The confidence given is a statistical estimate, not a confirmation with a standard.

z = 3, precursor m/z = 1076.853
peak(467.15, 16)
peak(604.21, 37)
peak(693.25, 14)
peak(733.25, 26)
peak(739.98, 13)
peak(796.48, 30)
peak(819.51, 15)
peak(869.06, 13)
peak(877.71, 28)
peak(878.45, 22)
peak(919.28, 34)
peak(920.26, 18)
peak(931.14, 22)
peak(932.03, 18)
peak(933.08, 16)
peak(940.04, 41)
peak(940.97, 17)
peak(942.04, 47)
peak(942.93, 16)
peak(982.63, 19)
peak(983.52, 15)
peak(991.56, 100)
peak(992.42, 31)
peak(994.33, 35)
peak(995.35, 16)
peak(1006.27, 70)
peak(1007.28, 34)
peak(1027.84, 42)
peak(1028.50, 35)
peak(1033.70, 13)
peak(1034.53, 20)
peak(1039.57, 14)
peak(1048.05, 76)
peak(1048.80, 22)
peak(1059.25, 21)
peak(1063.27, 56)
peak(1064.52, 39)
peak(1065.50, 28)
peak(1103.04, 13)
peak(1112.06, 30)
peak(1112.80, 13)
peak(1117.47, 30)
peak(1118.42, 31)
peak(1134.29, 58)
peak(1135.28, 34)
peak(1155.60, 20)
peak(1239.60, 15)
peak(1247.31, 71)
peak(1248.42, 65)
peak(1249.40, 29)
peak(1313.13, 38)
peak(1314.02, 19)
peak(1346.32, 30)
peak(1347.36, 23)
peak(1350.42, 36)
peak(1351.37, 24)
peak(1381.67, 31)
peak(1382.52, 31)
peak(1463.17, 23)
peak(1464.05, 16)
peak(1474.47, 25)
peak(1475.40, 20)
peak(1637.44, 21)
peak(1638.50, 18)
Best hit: GHRDVQSTLSPGDQLYQVIQSWEHYRE
Posterior probability: 99%
Modifications: none | Molecular formula: C141H210N42O46 | Protein match: Peptidoglycan recognition protein 1 (Pglyrp1, O88593) | Protein positions: 156-182 | Stretches of unproven order: G1-Q6, S7-L9, S10-D13
Assigned peaks: b18²⁺ at 991.56; b19²⁺ at 1048.05; y9 at 1247.31; y7 at 1006.27; y8 at 1134.29; b17²⁺ at 942.04; b26³⁺ at 1027.84; y14²⁺ at 940.04; b23²⁺ at 1313.13; y4 at 604.21; b13 at 1350.42; b9 at 994.33; y6 at 919.28; y7 isotope at 1007.28; y8 isotope at 1135.28; y18²⁺ at 1118.42; b24²⁺ at 1381.67; y10 at 1346.32; b20²⁺ at 1112.06; b15²⁺ at 796.48; b16²⁺ at 877.71; y5 at 733.25; y11 at 1474.47; b13 isotope at 1351.37; b25²⁺ at 1463.17; y10 isotope at 1347.36; y11 isotope at 1475.40; b21²⁺ at 1155.60; y6 isotope at 920.26; b9 isotope at 995.35; y3 at 467.15; b22-H2O²⁺ at 1239.60; y12²⁺ at 819.51; b6 at 693.25; b14²⁺ at 739.98; b20-H2O²⁺ at 1103.04

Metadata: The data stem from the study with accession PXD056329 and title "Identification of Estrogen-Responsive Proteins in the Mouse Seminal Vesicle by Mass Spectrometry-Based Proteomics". Source species: Mus musculus. Sample details: strain: CD-1; material: seminal vesicle; health: orchidectomized; treatment: vehicle (corn oil); time: 5 days daily injection, 24 h after last dose. Peptides were generated by digestion with trypsin. Acquisition was done on LTQ Orbitrap Velos. MS2 resolution: low (0.5 m/z tolerance).